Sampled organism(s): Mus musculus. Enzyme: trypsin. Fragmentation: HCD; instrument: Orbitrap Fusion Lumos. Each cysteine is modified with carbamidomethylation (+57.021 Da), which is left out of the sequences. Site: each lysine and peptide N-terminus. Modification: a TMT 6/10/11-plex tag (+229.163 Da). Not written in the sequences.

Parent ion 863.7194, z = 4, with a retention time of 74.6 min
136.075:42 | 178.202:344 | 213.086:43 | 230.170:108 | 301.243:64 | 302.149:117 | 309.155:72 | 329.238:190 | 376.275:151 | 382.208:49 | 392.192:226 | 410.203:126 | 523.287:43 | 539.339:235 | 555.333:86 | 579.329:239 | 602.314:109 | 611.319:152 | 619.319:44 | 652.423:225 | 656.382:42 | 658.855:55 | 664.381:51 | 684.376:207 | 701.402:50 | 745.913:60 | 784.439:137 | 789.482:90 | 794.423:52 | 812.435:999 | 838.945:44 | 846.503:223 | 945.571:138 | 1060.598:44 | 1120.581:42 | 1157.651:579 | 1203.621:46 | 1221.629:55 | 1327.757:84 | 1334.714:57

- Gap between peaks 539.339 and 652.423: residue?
  A residue mass of 113.084, that of leucine or isoleucine (L/I), matches the observed gap of 113.084.

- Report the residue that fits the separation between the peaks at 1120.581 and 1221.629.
  The gap comes to 101.048. The residue that fits is threonine (T), residue mass 101.048.

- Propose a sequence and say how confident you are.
  VPEEQPPNTLIGSLAADYGLPDVGHLYK (99%)

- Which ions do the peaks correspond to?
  {"136.075": "imm Y", "213.086": "int PD", "230.170": "whole tag", "301.243": "a1", "309.155": "int PPN", "329.238": "b1", "376.275": "y1", "410.203": "int PPNT", "523.287": "int PPNTL", "539.339": "y2", "555.333": "b3", "579.329": "y8++", "619.319": "int PDVGHL", "652.423": "y3", "656.382": "a4", "664.381": "y10++", "684.376": "b4", "745.913": "y11++", "784.439": "a5", "789.482": "y4", "794.423": "b5-H2O", "812.435": "b5", "838.945": "y13++", "846.503": "y5", "945.571": "y6", "1060.598": "y7", "1120.581": "b8", "1157.651": "y8", "1203.621": "b9-H2O", "1221.629": "b9", "1327.757": "y10", "1334.714": "b10"}

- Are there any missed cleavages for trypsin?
  None.

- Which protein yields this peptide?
  Protocadherin 1 (Pcdh1, Q8CFX3), residues 42 to 69.

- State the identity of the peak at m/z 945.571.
  Ion: y6. m/z: 945.571. Corresponds to the last 6 residues (VGHLYK), charge 1+.